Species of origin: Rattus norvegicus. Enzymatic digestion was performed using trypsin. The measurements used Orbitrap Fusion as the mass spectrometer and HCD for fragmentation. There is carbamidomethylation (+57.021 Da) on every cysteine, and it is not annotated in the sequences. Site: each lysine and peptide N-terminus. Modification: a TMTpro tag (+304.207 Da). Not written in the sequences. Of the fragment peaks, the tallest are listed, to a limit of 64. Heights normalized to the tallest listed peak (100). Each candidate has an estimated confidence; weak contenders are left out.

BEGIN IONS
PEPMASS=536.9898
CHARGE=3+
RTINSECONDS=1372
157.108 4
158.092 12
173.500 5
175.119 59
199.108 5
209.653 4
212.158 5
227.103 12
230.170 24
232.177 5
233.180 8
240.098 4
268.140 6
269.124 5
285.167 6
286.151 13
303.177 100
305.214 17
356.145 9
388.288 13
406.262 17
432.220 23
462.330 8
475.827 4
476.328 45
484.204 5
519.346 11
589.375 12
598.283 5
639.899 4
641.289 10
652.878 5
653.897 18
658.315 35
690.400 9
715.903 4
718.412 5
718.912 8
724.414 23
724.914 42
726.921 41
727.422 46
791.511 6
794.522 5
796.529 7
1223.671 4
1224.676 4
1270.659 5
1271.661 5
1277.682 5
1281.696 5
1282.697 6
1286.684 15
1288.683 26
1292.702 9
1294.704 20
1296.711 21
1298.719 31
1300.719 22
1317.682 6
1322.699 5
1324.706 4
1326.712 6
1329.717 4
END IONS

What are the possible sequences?
1. TLKPEEQR: 0.99

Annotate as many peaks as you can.
175.119 y1, 303.177 y2, 432.220 y3, 658.315 y5, 406.262 b1, 519.346 b2, 476.328 b3++, 589.375 b5++, 653.897 b6++, 157.108 y1-H2O, 158.092 y1-NH3, 285.167 y2-H2O, 286.151 y2-NH3, 641.289 y5-NH3, 356.145 internal-PEE, 484.204 internal-PEEQ, 305.214 cleaved tag

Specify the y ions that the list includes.
y1, y2, y3 and y5.

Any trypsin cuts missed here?
No site was missed.